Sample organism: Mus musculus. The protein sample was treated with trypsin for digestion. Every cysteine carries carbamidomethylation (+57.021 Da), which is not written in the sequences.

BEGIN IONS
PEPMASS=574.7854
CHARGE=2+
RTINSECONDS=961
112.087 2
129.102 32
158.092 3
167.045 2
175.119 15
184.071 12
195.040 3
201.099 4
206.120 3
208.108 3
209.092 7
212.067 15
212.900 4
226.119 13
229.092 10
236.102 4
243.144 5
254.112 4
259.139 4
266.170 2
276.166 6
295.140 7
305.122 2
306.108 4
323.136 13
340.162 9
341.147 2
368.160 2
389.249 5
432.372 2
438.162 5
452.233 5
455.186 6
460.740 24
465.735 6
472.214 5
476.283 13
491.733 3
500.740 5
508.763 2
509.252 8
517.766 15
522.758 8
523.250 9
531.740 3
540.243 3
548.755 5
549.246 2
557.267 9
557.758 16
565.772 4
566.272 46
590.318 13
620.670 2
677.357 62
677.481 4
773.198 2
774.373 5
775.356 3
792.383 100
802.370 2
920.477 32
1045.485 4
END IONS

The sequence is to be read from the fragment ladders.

A neutral mass of 1147.556 Da follows from the precursor at m/z 574.7854 with charge 2+.

y series from the C-terminal end, starting value H2O + H+ (19.018):
y1 175.119: +156.101 = R
y2 276.166: +101.047 = T
y3 389.249: +113.083 = L/I
y4 476.283: +87.034 = S
y5 590.318: +114.035 = N
y6 677.357: +87.039 = S
y7 792.383: +115.026 = D
y8 920.477: +128.094 = K
Remainder from the last y ion to MH+: 228.09 = perhaps M + P, or N + N (order unknown)

Series: b; read from: N-terminus; start: a proton (1.007):
b2 229.092: +228.085 = perhaps M + P, or N + N (order unknown)
b4 472.214: +243.122 = perhaps D + K, or R + S (order unknown)

Putting the steps together: [gap 228.085]KDSNSLTR. This is not a full sequence. Leu and Ile weigh the same, so both are written L.

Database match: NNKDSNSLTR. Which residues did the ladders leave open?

Gap 228.085 -> NN (228.086)
Calculated mass 1147.558 Da; observed 1147.556 Da.

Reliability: 0.99
Matched peaks: imm. R-17 = 112.087, y1-17 = 158.092, y1 = 175.119, a2 = 201.099, b2-17 = 212.067, b2 = 229.092, NK internal = 243.144, y2-17 = 259.139, y2 = 276.166, b3-17 = 340.162, y3 = 389.249, y8-17^2+ = 452.233, b4-17 = 455.186, y8^2+ = 460.740, b4 = 472.214, y4 = 476.283, y9-18^2+ = 508.763, y9-17^2+ = 509.252, y9^2+ = 517.766, precursor-17^2+ = 566.272, y5 = 590.318, y6 = 677.357, y7-18 = 774.373, y7-17 = 775.356, y7 = 792.383, y8 = 920.477